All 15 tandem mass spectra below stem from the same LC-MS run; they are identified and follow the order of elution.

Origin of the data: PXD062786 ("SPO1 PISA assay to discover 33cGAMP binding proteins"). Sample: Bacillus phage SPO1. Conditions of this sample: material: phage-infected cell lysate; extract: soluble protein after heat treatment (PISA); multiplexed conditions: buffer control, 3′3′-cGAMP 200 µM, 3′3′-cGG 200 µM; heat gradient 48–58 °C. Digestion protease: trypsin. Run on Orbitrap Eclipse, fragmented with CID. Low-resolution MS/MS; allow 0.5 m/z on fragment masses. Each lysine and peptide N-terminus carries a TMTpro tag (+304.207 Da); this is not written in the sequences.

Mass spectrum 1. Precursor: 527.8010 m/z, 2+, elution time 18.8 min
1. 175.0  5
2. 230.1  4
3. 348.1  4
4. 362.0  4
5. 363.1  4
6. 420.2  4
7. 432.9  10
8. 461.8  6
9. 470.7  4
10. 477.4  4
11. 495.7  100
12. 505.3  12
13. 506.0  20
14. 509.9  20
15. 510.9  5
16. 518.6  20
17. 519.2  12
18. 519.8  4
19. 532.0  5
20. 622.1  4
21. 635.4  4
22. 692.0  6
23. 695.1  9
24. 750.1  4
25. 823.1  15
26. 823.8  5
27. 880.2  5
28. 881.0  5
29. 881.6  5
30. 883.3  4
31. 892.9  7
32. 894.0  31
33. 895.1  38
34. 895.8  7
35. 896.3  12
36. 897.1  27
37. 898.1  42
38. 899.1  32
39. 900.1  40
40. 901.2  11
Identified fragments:
| m/z | ion |
|---|---|
| 175.0 | y1 +R |
| 622.1 | y5 |
| 362.0 | b1 +G |
| 432.9 | b2 +A |
| 532.0 | b3 +V |
| 695.1 | b4 +Y |
| 823.1 | b5 +Q |
| 880.2 | b6 +G |
| 506.0 | y4-17 |
| 518.6 | precursor-18(2+) |
Best hit: GAVYQGR [highly likely]
Elemental formula: C40[13C]7H76N12[15N]2O13 | Monoisotopic mass: 1053.5892 Da | Mass error: -1.6 ppm | Backbone bonds with an ion: 6 of 6 | Order taken from the database: none

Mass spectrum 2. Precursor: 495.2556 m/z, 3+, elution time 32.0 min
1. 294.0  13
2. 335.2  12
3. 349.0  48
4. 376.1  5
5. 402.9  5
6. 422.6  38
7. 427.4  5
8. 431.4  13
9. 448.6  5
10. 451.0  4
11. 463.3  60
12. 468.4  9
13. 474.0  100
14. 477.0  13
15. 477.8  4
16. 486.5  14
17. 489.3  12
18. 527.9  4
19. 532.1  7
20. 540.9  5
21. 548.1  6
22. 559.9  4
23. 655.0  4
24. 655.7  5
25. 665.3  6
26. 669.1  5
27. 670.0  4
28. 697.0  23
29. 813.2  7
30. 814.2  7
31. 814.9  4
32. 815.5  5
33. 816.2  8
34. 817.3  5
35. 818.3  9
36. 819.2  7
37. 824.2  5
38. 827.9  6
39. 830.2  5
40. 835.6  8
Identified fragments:
| m/z | ion |
|---|---|
| 669.1 | y5 |
| 335.2 | y5(2+) |
| 816.2 | y6 +M(ox) |
| 477.0 | b5(2+) |
| 376.1 | a1 |
| 489.3 | precursor-18(3+) |
| 817.3 | y6 isotope |
Best hit: VYTM(ox)HEIDR [highly likely]
Elemental formula: C58[13C]7H103N15[15N]2O20S | Monoisotopic mass: 1482.7462 Da | Mass error: -0.8 ppm | Backbone bonds with an ion: 3 of 8 | Order taken from the database: V1-T3, E6-R9

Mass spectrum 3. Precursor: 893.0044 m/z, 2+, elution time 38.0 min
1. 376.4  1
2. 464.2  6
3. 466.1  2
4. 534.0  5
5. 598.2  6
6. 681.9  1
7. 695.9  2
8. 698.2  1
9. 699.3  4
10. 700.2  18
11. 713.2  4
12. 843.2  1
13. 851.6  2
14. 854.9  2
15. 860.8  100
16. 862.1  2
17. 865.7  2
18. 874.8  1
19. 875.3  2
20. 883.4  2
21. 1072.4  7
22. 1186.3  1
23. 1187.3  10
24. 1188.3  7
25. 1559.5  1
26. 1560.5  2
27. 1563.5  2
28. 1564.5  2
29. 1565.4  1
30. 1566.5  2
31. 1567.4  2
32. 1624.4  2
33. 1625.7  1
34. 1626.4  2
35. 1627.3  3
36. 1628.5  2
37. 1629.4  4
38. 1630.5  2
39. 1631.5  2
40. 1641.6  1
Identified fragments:
| m/z | ion |
|---|---|
| 598.2 | y2 +M(ox)K |
| 713.2 | y3 +D |
| 1072.4 | b4 |
| 1187.3 | b5 +D |
| 1188.3 | b5 isotope |
Best hit: GKYDDM(ox)K [highly likely]
Elemental formula: C60[13C]21H132N12[15N]6O23S | Monoisotopic mass: 1783.9960 Da | Mass error: -1.0 ppm | Backbone bonds with an ion: 2 of 6 | Order taken from the database: G1-D4, M6-K7

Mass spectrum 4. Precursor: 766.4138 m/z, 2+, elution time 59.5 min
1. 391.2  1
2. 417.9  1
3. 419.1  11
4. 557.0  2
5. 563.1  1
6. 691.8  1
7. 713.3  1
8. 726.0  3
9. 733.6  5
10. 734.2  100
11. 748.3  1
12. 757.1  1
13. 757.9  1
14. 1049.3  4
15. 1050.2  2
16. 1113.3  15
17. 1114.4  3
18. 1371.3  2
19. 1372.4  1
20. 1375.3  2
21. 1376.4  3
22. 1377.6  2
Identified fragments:
| m/z | ion |
|---|---|
| 563.1 | y4 |
| 1113.3 | y9 |
| 419.1 | b1 +N |
| 726.0 | b4 +PPI |
| 1114.4 | y9 isotope |
Best hit: NPPINEQM(ox)LR [highly likely]
Elemental formula: C59[13C]7H111N17[15N]2O20S | Monoisotopic mass: 1530.8149 Da | Mass error: -1.2 ppm | Backbone bonds with an ion: 3 of 9 | Order taken from the database: P2-I4, N5-E6, Q7-R10

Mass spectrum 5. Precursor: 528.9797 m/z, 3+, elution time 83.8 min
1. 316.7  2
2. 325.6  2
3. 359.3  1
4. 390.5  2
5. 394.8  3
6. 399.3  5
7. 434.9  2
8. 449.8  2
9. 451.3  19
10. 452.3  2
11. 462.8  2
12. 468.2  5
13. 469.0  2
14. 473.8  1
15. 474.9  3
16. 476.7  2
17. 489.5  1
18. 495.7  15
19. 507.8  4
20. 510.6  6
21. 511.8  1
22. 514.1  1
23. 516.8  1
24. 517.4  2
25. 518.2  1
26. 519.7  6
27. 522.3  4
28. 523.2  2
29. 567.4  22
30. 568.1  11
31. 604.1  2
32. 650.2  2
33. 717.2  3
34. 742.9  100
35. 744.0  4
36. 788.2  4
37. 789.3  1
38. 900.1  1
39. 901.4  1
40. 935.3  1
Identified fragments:
| m/z | ion |
|---|---|
| 451.3 | y1 +K |
| 522.3 | y2 +A |
| 399.3 | y4(2+) +M(ox)Q |
| 474.9 | b2 +AV |
| 717.2 | b4 +EI |
| 788.2 | b5 +A |
| 394.8 | b5(2+) |
| 468.2 | b6(2+) +M(ox) |
| 567.4 | b8(2+) +QA |
| 452.3 | y1 isotope |
| 523.2 | y2 isotope |
| 789.3 | b5 isotope |
Best hit: AVEIAM(ox)QAK [highly likely]
Elemental formula: C57[13C]14H123N13[15N]4O20S | Monoisotopic mass: 1583.9202 Da | Mass error: -1.9 ppm | Backbone bonds with an ion: 6 of 8 | Order taken from the database: A1-V2, E3-I4

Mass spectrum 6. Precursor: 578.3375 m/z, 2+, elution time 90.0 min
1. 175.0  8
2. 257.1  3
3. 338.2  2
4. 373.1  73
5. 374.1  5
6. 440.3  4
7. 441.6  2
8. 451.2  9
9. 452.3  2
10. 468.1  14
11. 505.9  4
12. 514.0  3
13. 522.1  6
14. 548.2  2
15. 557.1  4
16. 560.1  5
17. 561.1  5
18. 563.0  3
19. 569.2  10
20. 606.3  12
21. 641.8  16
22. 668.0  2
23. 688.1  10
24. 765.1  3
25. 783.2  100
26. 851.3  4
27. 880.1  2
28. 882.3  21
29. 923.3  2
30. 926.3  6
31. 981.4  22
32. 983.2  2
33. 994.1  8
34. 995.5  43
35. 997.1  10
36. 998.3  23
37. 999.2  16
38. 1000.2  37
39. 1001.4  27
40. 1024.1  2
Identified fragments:
| m/z | ion |
|---|---|
| 175.0 | y1 +R |
| 373.1 | y3 +VV |
| 688.1 | y6 +LSD |
| 468.1 | b1 +Y |
| 783.2 | b4 +LSD |
| 882.3 | b5 +V |
| 981.4 | b6 +V |
| 257.1 | y2-17 |
| 557.1 | y5-18 |
| 440.3 | a1 |
| 569.2 | precursor-18(2+) |
| 374.1 | y3 isotope |
Best hit: YLSDVVR [highly likely]
Elemental formula: C46[13C]7H87N11[15N]2O15 | Monoisotopic mass: 1154.6620 Da | Mass error: -1.4 ppm | Backbone bonds with an ion: 4 of 6 | Species: Bacillus phage | Order taken from the database: L2-D4

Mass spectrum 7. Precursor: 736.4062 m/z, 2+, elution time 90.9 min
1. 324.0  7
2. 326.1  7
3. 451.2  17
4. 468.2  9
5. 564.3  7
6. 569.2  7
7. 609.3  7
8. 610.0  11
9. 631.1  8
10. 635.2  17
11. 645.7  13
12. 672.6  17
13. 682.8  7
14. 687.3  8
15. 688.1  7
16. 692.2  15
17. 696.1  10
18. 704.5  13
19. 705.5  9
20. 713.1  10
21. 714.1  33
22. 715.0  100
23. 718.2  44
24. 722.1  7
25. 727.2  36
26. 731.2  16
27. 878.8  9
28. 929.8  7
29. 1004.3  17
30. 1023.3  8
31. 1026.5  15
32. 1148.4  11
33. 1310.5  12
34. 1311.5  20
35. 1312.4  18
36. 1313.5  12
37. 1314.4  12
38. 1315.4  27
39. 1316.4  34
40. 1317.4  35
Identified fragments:
| m/z | ion |
|---|---|
| 731.2 | y7 |
| 1004.3 | y10 +TGD |
| 468.2 | b1 +Y |
| 569.2 | b2 +T |
| 1026.5 | b7 |
| 713.1 | a4 or y7-18 |
| 727.2 | precursor-18(2+) |
Best hit: YTGDALTGTLR [highly likely]
Elemental formula: C58[13C]7H107N15[15N]2O21 | Monoisotopic mass: 1470.8003 Da | Mass error: -1.7 ppm | Backbone bonds with an ion: 4 of 10 | Order taken from the database: G3-D4, A5-T7, G8-R11

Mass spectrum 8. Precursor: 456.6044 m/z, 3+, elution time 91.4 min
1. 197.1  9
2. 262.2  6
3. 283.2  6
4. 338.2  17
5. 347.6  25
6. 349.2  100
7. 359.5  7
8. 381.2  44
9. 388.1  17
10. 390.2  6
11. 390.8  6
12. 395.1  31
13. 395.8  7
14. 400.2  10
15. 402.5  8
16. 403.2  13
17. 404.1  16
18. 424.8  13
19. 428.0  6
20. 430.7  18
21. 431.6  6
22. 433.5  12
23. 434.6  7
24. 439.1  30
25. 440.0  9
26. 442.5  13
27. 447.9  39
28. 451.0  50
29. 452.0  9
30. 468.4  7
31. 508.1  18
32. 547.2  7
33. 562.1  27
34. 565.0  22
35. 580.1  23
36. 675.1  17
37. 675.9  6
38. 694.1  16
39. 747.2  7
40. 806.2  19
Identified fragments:
| m/z | ion |
|---|---|
| 390.8 | y4(2+) |
| 447.9 | y5(2+) +D |
| 338.2 | b4(2+) |
Best hit: APDSEIK [highly likely] or PSEGEIK [less likely]
Another sequence also explains some of the peaks.
Elemental formula: C48[13C]14H104N10[15N]4O19 | Monoisotopic mass: 1366.7953 Da | Mass error: -2.9 ppm | Backbone bonds with an ion: 3 of 6 | Order taken from the database: A1-P2, E5-K7

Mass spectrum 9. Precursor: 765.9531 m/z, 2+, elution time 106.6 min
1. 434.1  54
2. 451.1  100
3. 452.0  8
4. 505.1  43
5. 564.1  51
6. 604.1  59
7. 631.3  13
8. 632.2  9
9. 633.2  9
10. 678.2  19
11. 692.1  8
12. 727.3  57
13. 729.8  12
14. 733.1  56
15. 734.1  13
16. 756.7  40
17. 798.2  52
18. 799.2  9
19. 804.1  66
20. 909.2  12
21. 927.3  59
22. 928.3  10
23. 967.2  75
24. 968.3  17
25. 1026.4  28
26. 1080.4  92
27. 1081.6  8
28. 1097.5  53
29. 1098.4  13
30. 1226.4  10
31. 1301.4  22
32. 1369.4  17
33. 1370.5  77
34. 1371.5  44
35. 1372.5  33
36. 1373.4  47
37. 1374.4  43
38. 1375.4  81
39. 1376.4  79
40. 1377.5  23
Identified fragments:
| m/z | ion |
|---|---|
| 451.1 | y1 +K |
| 564.1 | y2 +I |
| 727.3 | y3 +Y |
| 798.2 | y4 +A |
| 927.3 | y5 +E |
| 1026.4 | y6 +V |
| 1097.5 | y7 +A |
| 434.1 | b1 +E |
| 505.1 | b2 +A |
| 604.1 | b3 +V |
| 733.1 | b4 +E |
| 804.1 | b5 +A |
| 967.2 | b6 +Y |
| 1080.4 | b7 +I |
| 909.2 | y5-18 |
| 756.7 | precursor-18(2+) |
| 452.0 | y1 isotope |
| 734.1 | b4 isotope |
| 799.2 | y4 isotope |
| 928.3 | y5 isotope |
| 968.3 | b6 isotope |
| 1081.6 | b7 isotope |
| 1098.4 | y7 isotope |
Best hit: EAVEAYIK [almost certain]
Elemental formula: C58[13C]14H117N11[15N]4O20 | Monoisotopic mass: 1529.8950 Da | Mass error: -2.2 ppm | Backbone bonds with an ion: 7 of 7 | Order taken from the database: none

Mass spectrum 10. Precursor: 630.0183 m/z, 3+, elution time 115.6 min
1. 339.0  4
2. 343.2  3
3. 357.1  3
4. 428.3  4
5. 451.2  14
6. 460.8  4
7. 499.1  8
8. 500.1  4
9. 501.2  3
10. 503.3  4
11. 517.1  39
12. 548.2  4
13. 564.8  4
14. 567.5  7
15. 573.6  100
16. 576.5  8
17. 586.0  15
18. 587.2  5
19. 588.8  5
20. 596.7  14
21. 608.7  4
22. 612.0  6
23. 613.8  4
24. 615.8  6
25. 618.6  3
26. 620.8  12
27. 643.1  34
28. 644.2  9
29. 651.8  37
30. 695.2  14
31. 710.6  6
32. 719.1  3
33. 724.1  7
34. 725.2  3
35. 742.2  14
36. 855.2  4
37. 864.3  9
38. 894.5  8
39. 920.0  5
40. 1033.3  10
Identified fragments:
| m/z | ion |
|---|---|
| 499.1 | y5 |
| 586.0 | y6 +S |
| 643.1 | y7 +G |
| 742.2 | y8 +V |
| 855.2 | y9 +I |
| 1033.3 | b7 |
| 517.1 | b7(2+) |
| 573.6 | b8(2+) +I |
| 651.8 | b10(2+) +VG |
| 695.2 | b11(2+) +S |
| 564.8 | b8-18(2+) |
| 587.2 | y6 isotope |
| 644.2 | y7 isotope |
Best hit: ISGQDDIIVGSPVAGR [highly likely]
Elemental formula: C75[13C]7H139N21[15N]2O27 | Monoisotopic mass: 1887.0386 Da | Mass error: -2.9 ppm | Backbone bonds with an ion: 5 of 15 | Order taken from the database: I1-I7, P12-R16

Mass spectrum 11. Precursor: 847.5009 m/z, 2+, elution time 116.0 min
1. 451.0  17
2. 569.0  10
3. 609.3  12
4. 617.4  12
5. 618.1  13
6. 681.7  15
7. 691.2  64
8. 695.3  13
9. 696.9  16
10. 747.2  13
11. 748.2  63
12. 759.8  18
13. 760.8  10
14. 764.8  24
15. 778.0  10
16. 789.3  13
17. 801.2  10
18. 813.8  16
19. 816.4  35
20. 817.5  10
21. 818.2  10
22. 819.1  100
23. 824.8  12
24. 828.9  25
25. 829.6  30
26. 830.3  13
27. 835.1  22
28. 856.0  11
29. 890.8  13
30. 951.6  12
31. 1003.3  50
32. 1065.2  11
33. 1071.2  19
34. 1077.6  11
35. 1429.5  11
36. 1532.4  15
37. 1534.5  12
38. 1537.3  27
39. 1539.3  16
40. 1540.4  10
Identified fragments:
| m/z | ion |
|---|---|
| 451.0 | y1 +K |
| 1003.3 | y6 |
| 691.2 | b4 |
Best hit: SGLEPENVLK [highly likely]
Elemental formula: C63[13C]14H130N14[15N]4O23 | Monoisotopic mass: 1692.9907 Da | Mass error: -2.1 ppm | Backbone bonds with an ion: 2 of 9 | Order taken from the database: S1-E4, P5-L9

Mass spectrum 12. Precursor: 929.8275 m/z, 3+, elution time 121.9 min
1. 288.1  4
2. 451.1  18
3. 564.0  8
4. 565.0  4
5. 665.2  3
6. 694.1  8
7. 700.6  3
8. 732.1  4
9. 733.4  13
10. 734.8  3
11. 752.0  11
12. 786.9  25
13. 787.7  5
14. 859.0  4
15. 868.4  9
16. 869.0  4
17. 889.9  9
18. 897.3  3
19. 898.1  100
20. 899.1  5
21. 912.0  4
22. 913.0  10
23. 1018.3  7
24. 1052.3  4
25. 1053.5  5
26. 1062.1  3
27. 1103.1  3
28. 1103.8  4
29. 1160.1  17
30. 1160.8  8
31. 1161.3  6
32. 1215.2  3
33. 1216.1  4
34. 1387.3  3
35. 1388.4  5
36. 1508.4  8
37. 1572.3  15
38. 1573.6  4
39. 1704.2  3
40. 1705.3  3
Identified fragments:
| m/z | ion |
|---|---|
| 451.1 | y1 +K |
| 564.0 | y2 +L |
| 665.2 | y3 +T |
| 752.0 | y4 +S |
| 1052.3 | y7 +QGD |
| 1215.2 | y8 +Y |
| 700.6 | y10(2+) +NA |
| 732.1 | b4 |
| 1387.3 | b10 |
| 694.1 | b10(2+) |
| 786.9 | b12(2+) +NA |
| 868.4 | b13(2+) +Y |
| 1160.1 | b19-18(2+) |
| 565.0 | y2 isotope |
Best hit: DQLASAQQQLNAYQGDSTLK [highly likely]
Elemental formula: C107[13C]14H197N29[15N]4O41 | Monoisotopic mass: 2786.4696 Da | Mass error: -3.2 ppm | Backbone bonds with an ion: 8 of 19 | Species: Bacillus phage | Order taken from the database: D1-A4, S5-L10, N11-A12, Q14-D16

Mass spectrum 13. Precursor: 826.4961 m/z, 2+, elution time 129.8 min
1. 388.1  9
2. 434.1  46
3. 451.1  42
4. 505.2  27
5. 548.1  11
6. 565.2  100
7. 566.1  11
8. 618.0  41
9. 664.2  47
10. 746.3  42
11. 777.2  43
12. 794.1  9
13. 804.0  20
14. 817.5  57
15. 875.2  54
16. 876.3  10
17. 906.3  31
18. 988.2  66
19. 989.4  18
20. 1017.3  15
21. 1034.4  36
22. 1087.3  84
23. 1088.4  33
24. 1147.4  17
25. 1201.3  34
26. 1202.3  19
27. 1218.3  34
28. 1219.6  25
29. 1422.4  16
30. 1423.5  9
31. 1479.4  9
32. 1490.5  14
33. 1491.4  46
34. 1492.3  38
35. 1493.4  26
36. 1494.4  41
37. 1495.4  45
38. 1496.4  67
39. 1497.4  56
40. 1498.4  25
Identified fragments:
| m/z | ion |
|---|---|
| 451.1 | y1 +K |
| 565.2 | y2 +N |
| 664.2 | y3 +V |
| 777.2 | y4 +L |
| 906.3 | y5 +E |
| 1034.4 | y6 +Q |
| 1147.4 | y7 +L |
| 1218.3 | y8 +A |
| 434.1 | b1 +E |
| 505.2 | b2 +A |
| 618.0 | b3 +L |
| 746.3 | b4 +Q |
| 875.2 | b5 +E |
| 988.2 | b6 +L |
| 1087.3 | b7 +V |
| 1201.3 | b8 +N |
| 548.1 | y2-17 |
| 1017.3 | y6-17 |
| 817.5 | precursor-18(2+) |
| 566.1 | y2 isotope |
| 876.3 | b5 isotope |
| 989.4 | b6 isotope |
| 1088.4 | b7 isotope |
| 1202.3 | b8 isotope |
Best hit: EALQELVNK [almost certain]
Elemental formula: C61[13C]14H128N14[15N]4O22 | Monoisotopic mass: 1650.9802 Da | Mass error: -1.5 ppm | Backbone bonds with an ion: 8 of 8 | Order taken from the database: none

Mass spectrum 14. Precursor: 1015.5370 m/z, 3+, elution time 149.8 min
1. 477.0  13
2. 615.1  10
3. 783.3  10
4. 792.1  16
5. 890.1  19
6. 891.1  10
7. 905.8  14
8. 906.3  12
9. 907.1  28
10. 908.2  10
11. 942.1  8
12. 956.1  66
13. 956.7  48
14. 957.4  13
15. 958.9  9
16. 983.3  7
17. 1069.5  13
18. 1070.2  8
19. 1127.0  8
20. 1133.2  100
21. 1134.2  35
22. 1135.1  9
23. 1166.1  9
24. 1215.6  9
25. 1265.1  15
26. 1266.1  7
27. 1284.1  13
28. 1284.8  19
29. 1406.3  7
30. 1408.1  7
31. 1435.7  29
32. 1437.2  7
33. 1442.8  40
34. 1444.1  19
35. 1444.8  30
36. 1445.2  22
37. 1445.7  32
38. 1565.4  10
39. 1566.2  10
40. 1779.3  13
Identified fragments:
| m/z | ion |
|---|---|
| 615.1 | y5 |
| 907.1 | y7 +YE |
| 1133.2 | y9 +PE |
| 1565.4 | y10 +K |
| 783.3 | y10(2+) |
| 1070.2 | y15(2+) |
| 1127.0 | y16(2+) +N |
| 1284.8 | y18(2+) +WE |
| 477.0 | b2 +GD |
| 792.1 | b4 +WE |
| 906.3 | b5 +N |
| 1166.1 | b7 +PY |
| 1265.1 | b8 +V |
| 956.1 | b11(2+) +TLK |
| 1069.5 | b13(2+) +PE |
| 1215.6 | b15(2+) +YE |
| 1435.7 | b19(2+) |
| 890.1 | y12(2+) or y7-17 |
| 908.2 | y7 isotope |
| 1134.2 | y9 isotope |
| 1266.1 | b8 isotope |
| 1566.2 | y10 isotope |
Best hit: GDWENPYVTLKPEYEAQQIR [almost certain]
Elemental formula: C126[13C]14H212N30[15N]4O41 | Monoisotopic mass: 3043.5900 Da | Mass error: -0.3 ppm | Backbone bonds with an ion: 10 of 19 | Order taken from the database: G1-D2, W3-E4, P6-Y7, T9-L10, P12-E13, Y14-E15, A16-I19

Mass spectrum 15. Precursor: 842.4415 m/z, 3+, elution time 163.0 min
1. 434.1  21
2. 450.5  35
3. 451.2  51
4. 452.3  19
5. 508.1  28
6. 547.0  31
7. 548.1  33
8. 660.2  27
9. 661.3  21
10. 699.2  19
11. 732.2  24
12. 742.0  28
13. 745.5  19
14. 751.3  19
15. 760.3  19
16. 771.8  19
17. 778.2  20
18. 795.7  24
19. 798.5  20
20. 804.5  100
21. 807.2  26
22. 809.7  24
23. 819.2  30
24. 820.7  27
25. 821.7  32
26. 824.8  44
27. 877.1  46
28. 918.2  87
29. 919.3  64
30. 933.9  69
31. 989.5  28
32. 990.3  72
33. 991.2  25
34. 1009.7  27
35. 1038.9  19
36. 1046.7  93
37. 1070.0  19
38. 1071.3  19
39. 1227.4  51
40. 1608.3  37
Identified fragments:
| m/z | ion |
|---|---|
| 434.1 | y4 |
| 547.0 | y5 +L |
| 660.2 | y6 +L |
| 804.5 | y15(2+) |
| 732.2 | b4 |
| 819.2 | b5 +S |
| 918.2 | b6 +V |
| 508.1 | b7(2+) +P |
| 877.1 | b14(2+) |
| 933.9 | b15(2+) +I |
| 990.3 | b16(2+) +L |
| 795.7 | y15-17(2+) or y15-18(2+) |
| 1046.7 | b17(2+) or y20(2+) |
| 919.3 | b6 isotope |
Best hit: QEGISVPDSYTGDVILLDGSR [highly likely]
Elemental formula: C103[13C]7H178N26[15N]2O39 | Monoisotopic mass: 2524.2982 Da | Mass error: +1.8 ppm | Backbone bonds with an ion: 8 of 20 | Order taken from the database: Q1-I4, D8-V14, D18-R21